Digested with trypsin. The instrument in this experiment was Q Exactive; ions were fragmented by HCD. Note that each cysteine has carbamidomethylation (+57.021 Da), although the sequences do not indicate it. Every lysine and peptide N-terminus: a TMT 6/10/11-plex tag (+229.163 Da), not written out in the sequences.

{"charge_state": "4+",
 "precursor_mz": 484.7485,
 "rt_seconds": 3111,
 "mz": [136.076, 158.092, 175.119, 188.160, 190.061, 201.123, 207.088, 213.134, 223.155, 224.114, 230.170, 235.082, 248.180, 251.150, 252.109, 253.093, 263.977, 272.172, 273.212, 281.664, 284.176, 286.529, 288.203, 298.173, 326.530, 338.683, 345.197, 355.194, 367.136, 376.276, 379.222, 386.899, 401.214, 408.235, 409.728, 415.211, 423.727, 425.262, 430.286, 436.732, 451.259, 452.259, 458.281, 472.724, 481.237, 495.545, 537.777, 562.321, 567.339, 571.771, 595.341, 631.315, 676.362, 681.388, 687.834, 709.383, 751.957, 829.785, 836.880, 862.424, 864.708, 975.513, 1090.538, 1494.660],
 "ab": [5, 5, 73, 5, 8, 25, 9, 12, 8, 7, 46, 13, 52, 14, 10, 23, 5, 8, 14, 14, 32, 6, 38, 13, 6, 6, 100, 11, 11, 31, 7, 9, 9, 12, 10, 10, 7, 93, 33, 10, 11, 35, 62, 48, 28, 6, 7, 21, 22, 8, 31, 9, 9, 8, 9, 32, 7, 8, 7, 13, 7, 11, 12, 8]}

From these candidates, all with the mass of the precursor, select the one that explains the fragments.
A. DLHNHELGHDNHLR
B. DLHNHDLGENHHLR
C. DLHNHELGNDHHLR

DLHNHDLGENHHLR, labeled B.

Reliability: very strong
Annotation:
y1-NH3: 158.09
y1: 175.12
y3++: 213.13
int(LH-CO): 223.16
int(HN-CO): 224.11
tag ion: 230.17
int(LH): 251.15
int(HN): 252.11
int(HD): 253.09
y4++: 281.66
y2: 288.20
b3++: 298.17
y5++: 338.68
b1: 345.20
b4++: 355.19
int(NHD): 367.14
y3-NH3: 408.24
b5-NH3++: 415.21
b5++: 423.73
y3: 425.26
a2: 430.29
b2: 458.28
b6-NH3++: 472.72
b6++: 481.24
b7++: 537.78
y4: 562.32
a3: 567.34
b3: 595.34
y5: 676.36
a4: 681.39
b10++: 687.83
b4: 709.38
y7: 862.42
y8: 975.51
y9: 1090.54